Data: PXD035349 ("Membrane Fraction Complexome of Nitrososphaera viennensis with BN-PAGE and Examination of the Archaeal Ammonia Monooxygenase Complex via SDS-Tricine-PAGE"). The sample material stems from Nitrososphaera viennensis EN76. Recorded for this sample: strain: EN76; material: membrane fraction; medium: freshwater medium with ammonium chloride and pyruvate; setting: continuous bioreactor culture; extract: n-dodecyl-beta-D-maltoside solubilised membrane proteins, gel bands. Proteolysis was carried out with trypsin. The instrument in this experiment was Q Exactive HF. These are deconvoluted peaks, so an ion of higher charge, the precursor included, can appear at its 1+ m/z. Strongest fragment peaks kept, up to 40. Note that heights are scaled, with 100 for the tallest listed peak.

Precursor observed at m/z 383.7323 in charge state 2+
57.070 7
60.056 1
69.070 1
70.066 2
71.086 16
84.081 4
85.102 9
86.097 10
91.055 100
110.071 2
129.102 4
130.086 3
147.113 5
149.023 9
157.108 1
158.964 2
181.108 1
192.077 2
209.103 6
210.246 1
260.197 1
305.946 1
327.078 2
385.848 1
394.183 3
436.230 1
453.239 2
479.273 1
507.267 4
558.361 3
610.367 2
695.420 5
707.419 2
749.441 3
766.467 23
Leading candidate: AHANIIK
P(correct): 0.99
Molecular formula: C34H59N11O9
Monoisotopic mass: 765.4497 Da
Precursor error: +0.4 ppm
Share of listed intensity explained: 22%
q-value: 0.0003
Taxon: Nitrososphaera viennensis
What each peak is: 147.113: y1; 260.197: y2; 558.361: y5; 695.420: y6; 209.103: b2; 394.183: b4; 507.267: b5; 129.102: y1-H2O; 130.086: y1-NH3; 181.108: a2; 479.273: a5; 84.081: Imm-K-NH3; 86.097: Imm-L/I; 110.071: Imm-H